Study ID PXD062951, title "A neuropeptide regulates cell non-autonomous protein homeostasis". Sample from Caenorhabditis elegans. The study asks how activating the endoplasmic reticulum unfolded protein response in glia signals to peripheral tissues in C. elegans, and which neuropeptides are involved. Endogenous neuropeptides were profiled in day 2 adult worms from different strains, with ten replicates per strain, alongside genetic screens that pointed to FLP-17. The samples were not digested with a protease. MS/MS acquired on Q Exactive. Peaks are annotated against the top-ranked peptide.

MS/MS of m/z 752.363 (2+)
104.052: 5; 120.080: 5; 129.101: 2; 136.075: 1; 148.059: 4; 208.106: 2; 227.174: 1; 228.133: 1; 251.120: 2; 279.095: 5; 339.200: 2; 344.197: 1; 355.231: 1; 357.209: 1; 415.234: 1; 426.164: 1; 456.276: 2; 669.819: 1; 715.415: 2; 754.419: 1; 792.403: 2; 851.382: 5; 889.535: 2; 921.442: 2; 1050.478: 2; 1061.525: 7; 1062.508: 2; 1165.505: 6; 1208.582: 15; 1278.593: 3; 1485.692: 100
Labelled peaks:
148.059  y1 +E
279.095  y2 +M
426.164  y3 +F
792.403  y6 +RPI
921.442  y7 +E
1050.478  y8 +E
1165.505  y9 +D
1278.593  y10 +I
339.200  b3 +QPI
208.106  b2-18
851.382  b7-17
1061.525  b9-17
1208.582  b10-17
669.819  b11-18^2
104.052  imm. M
120.080  imm. F
ID: QPIDEERPIFME [firm, 99%]
Modifications: none
Elemental formula: C66H102N16O22S
Calculated mass: 1502.7075 Da
Bonds covered: 8 of 11
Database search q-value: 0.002
Protein's organism: Caenorhabditis elegans
Observed mass: 1502.711 Da
Order not fixed by the main ion series: Q1-P2, R7-I9